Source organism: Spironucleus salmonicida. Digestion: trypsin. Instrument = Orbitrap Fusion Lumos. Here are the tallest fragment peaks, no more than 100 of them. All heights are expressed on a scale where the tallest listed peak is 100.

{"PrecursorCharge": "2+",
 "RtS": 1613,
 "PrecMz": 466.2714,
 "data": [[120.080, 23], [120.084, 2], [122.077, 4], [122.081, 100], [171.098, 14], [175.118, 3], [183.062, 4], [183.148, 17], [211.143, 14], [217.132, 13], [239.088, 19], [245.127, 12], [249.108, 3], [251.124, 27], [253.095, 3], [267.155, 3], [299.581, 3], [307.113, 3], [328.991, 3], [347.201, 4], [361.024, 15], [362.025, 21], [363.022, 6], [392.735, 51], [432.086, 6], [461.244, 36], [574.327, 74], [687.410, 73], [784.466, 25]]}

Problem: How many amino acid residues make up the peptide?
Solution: 8 amino acid residues.

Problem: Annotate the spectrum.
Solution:
175.118: y1
347.201: y3
461.244: y4
574.327: y5
687.410: y6
784.466: y7
392.735: y7(2+)
245.127: b2
217.132: a2
183.148: internal-PL-28
211.143: internal-PL
120.080: imm. F

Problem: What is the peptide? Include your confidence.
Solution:
#1 FPLLNATR | 99%

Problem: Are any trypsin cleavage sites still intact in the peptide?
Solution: The peptide contains none.